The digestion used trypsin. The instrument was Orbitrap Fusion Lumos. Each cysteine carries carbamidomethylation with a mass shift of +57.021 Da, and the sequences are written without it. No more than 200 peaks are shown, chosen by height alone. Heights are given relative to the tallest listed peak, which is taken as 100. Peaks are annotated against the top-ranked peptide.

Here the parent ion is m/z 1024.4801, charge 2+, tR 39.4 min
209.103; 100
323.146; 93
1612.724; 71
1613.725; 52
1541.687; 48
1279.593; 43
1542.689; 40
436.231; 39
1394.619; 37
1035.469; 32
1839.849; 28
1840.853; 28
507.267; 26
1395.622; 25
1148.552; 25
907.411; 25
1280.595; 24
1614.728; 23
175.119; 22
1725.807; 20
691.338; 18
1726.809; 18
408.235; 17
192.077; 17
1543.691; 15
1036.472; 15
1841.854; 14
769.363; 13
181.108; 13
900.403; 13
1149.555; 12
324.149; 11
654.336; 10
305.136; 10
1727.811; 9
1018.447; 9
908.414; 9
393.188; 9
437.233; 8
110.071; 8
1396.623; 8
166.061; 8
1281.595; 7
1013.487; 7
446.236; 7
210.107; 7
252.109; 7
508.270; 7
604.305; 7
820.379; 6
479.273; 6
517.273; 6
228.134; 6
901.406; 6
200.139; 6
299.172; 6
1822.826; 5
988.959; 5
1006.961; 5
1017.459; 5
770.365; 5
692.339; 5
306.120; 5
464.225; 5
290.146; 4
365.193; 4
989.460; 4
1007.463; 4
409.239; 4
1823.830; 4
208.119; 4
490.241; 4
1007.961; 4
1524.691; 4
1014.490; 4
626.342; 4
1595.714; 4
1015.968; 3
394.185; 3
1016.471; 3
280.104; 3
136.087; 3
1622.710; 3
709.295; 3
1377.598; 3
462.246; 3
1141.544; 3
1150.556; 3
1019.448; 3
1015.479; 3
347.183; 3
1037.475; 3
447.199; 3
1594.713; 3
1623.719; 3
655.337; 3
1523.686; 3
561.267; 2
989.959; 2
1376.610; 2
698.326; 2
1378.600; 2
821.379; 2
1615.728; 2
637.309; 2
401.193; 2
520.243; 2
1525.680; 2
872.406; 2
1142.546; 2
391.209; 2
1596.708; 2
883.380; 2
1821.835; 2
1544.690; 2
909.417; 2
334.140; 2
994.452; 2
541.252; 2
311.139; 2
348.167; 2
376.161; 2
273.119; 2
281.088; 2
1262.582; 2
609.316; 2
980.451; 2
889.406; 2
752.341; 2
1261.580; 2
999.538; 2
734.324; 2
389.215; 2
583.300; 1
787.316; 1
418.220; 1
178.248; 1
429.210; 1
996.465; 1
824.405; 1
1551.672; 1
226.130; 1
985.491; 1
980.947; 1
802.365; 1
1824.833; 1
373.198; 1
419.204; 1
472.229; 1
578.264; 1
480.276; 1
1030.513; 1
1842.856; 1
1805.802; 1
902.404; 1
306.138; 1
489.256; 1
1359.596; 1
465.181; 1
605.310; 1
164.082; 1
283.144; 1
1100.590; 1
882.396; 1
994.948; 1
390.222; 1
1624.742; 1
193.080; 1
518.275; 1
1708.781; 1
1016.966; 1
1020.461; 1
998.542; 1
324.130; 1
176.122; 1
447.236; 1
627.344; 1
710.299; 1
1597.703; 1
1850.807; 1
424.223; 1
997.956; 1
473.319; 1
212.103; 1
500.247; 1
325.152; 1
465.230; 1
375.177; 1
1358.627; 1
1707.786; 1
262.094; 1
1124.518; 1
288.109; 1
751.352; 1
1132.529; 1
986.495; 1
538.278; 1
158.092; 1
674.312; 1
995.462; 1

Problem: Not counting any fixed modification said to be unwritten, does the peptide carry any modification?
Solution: No reportable modification.

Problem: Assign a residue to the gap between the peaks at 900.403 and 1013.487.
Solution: Between the peaks lies a gap of 113.084, matching leucine or isoleucine (L/I), for which the residue mass is 113.084.

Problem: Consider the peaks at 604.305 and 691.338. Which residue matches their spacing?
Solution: The observed gap, 87.033, agrees with the residue mass of serine (S), 87.032.

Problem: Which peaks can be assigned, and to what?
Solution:
175.12 → y_1 +R
290.15 → y_2 +D
389.22 → y_3 +V
446.24 → y_4 +G
517.27 → y_5 +A
604.31 → y_6 +S
691.34 → y_7 +S
820.38 → y_8 +E
907.41 → y_9 +S
1035.47 → y_10 +Q
1148.55 → y_11 +I
1279.59 → y_12 +M
1394.62 → y_13 +D
1541.69 → y_14 +F
1612.72 → y_15 +A
1725.81 → y_16 +I
1839.85 → y_17 +N
988.96 → y_18++ +H
209.10 → b_2 +AH
323.15 → b_3 +N
436.23 → b_4 +I
507.27 → b_5 +A
654.34 → b_6 +F
769.36 → b_7 +D
900.40 → b_8 +M
1013.49 → b_9 +I
1141.54 → b_10 +Q
158.09 → y_1-NH3
273.12 → y_2-NH3
429.21 → y_4-NH3
500.25 → y_5-NH3
674.31 → y_7-NH3
802.37 → y_8-H2O
889.41 → y_9-H2O
1017.46 → y_10-H2O
1018.45 → y_10-NH3
1261.58 → y_12-H2O
1376.61 → y_13-H2O
1377.60 → y_13-NH3
1523.69 → y_14-H2O
1594.71 → y_15-H2O
1707.79 → y_16-H2O
1821.84 → y_17-H2O
1822.83 → y_17-NH3
980.45 → y_18-NH3++
305.14 → b_3-H2O
306.12 → b_3-NH3
418.22 → b_4-H2O
419.20 → b_4-NH3
489.26 → b_5-H2O
490.24 → b_5-NH3
637.31 → b_6-NH3
751.35 → b_7-H2O
752.34 → b_7-NH3
882.40 → b_8-H2O
883.38 → b_8-NH3
996.47 → b_9-NH3
1124.52 → b_10-NH3
181.11 → a_2
408.24 → a_4
479.27 → a_5
626.34 → a_6
872.41 → a_8
985.49 → a_9
1015.48 → precursor-H2O++
1015.97 → precursor-NH3++
200.14 → int(NI-CO)
228.13 → int(NI)
252.11 → int(HN)
299.17 → int(NIA)
334.14 → int(AFD)
365.19 → int(HNI)
465.18 → int(AFDM)
110.07 → H immonium
176.12 → y_1 isotope
210.11 → b_2 isotope
306.14 → b_3-H2O isotope
324.15 → b_3 isotope
325.15 → b_3 2nd isotope
409.24 → a_4 isotope
437.23 → b_4 isotope
447.24 → y_4 isotope
480.28 → a_5 isotope
508.27 → b_5 isotope
518.28 → y_5 isotope
605.31 → y_6 isotope
627.34 → a_6 isotope
655.34 → b_6 isotope
692.34 → y_7 isotope
770.37 → b_7 isotope
821.38 → y_8 isotope
901.41 → b_8 isotope
902.40 → b_8 2nd isotope
908.41 → y_9 isotope
909.42 → y_9 2nd isotope
980.95 → y_18-NH3++ isotope
986.50 → a_9 isotope
989.46 → y_18++ isotope
989.96 → y_18++ 2nd isotope
1014.49 → b_9 isotope
1016.47 → precursor-NH3++ isotope
1016.97 → precursor-NH3++ 2nd isotope
1019.45 → y_10-NH3 isotope
1036.47 → y_10 isotope
1037.48 → y_10 2nd isotope
1142.55 → b_10 isotope
1149.56 → y_11 isotope
1150.56 → y_11 2nd isotope
1262.58 → y_12-H2O isotope
1280.60 → y_12 isotope
1281.60 → y_12 2nd isotope
1378.60 → y_13-NH3 isotope
1395.62 → y_13 isotope
1396.62 → y_13 2nd isotope
1524.69 → y_14-H2O isotope
1542.69 → y_14 isotope
1543.69 → y_14 2nd isotope
1544.69 → y_14 3rd isotope
1595.71 → y_15-H2O isotope
1596.71 → y_15-H2O 2nd isotope
1597.70 → y_15-H2O 3rd isotope
1613.73 → y_15 isotope
1614.73 → y_15 2nd isotope
1615.73 → y_15 3rd isotope
1708.78 → y_16-H2O isotope
1726.81 → y_16 isotope
1727.81 → y_16 2nd isotope
1823.83 → y_17-NH3 isotope
1824.83 → y_17-NH3 2nd isotope
1840.85 → y_17 isotope
1841.85 → y_17 2nd isotope
1842.86 → y_17 3rd isotope

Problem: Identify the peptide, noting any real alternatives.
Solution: AHNIAFDMIQSESSAGVDR (0.99)

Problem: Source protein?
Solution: Lipid kinase (CTI16_05730, A0A2G8I532), residues 34 to 52; number of other genes with the same peptide: 8.

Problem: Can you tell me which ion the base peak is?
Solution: The peak at m/z 209.103 is assigned to b_2, which represents the first 2 residues (AH), charge 1+.